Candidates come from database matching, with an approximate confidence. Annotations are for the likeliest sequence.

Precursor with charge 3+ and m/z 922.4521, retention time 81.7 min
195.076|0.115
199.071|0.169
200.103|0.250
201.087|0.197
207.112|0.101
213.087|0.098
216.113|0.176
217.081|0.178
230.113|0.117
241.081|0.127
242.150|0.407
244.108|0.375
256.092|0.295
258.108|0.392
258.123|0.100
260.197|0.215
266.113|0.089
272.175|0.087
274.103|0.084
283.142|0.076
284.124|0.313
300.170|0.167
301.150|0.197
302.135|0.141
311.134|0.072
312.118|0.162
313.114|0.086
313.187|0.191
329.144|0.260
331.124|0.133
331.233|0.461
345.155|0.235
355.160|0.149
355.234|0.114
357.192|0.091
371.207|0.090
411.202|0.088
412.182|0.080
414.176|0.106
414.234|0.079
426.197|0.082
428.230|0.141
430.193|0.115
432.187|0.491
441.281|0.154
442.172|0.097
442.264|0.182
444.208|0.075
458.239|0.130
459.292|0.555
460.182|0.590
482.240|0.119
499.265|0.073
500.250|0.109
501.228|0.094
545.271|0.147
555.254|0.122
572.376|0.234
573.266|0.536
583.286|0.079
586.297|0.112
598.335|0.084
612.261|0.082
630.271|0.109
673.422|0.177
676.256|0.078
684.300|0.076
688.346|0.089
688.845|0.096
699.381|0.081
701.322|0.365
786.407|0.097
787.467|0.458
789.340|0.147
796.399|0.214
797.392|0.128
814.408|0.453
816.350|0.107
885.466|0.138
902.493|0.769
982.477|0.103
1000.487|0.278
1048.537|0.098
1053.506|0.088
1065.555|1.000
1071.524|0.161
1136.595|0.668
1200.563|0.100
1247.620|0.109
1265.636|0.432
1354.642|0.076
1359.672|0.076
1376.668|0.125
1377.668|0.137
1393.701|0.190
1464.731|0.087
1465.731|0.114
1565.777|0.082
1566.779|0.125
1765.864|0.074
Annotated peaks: 1065.555 (y9+) | 902.493 (y8+) | 1136.595 (y10+) | 460.182 (b4+) | 459.292 (y4+) | 573.266 (b5+) | 432.187 (a4+) | 331.233 (y3+) | 787.467 (y7+) | 814.408 (b7+) | 1265.636 (y11+) | 242.150 (internal LQ) | 258.108 (internal QE) | 244.108 (internal GW) | 701.322 (b6+) | 284.124 (internal AET-H2O) | 256.092 (b3-H2O+) | 1000.487 (b8+) | 329.144 (internal AQE) | 200.103 (internal AQ) | 345.155 (internal TGW) | 572.376 (y5+) | 260.197 (y2+) | 796.399 (b7-H2O+) | 301.150 (internal TAQ) | 201.087 (internal AE) | 313.187 (internal IQA) | 1393.701 (y12+) | 442.264 (y4-NH3+) | 217.081 (b2+) | 673.422 (y6+) | 216.113 (internal GW-CO) | 199.071 (b2-H2O+) | 300.170 (internal WL) | 1071.524 (b9+) | 441.281 (y4-H2O+) | 545.271 (a5+) | 302.135 (internal AET) | 428.230 (internal WLQ) | 885.466 (y8-NH3+) | 1377.668 (y12-NH3+ 13C) | 331.124 (internal DNT) | 458.239 (internal TGWL) | 1566.779 (y14+ 13C) | 1376.668 (y12-NH3+) | 555.254 (b5-H2O+) | 230.113 (internal QE-CO) | 430.193 (internal ETAQ) | 355.234 (internal LQL) | 1465.731 (y13+ 13C) | 500.250 (internal LWAE) | 1247.620 (y11-H2O+) | 982.477 (b8-H2O+) | 1200.563 (b10+) | 258.123 (internal WA) | 1048.537 (y9-NH3+) | 442.172 (b4-H2O+) | 688.845 (y12-H2O++ 13C) | 357.192 (internal GWL) | 371.207 (internal LWA) | 688.346 (y12-H2O++) | 1053.506 (b9-H2O+) | 272.175 (internal WL-CO) | 1464.731 (y13+) | 313.114 (internal DNT-H2O) | 274.103 (b3+) | 1565.777 (y14+) | 414.234 (internal TIQA) | 684.300 (b6-NH3+) | 1354.642 (b12-H2O+) | 283.142 (internal TAQ-H2O) | 444.208 (internal DNTI) | 1765.864 (y16+) | 499.265 (internal QLWA) | 311.134 (internal AQE-H2O)
Suggested sequence: DTGWLQLWAETAQEAYDNTIQAIK (near certain)
Molecular formula: C124H185N31O41 | Calculated monoisotopic mass: 2764.3344 Da | Share of listed intensity explained: 86% | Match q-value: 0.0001 | Taxon: Coprothermobacter proteolyticus | Observed mass: 2764.334 Da | Order not shown by the fragments: D1-T2, I23-K24

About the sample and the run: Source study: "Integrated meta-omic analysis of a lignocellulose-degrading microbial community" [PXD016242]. The sample: organism: SEM1b microbial consortium (Ruminiclostridium thermocellum, Coprothermobacter proteolyticus, Methanothermobacter thermautotrophicus and others); material: cells from culture; medium: spruce cellulose medium; time: 13 h. The protease used was trypsin. MS2 spectra: HCD, acquired on Q Exactive.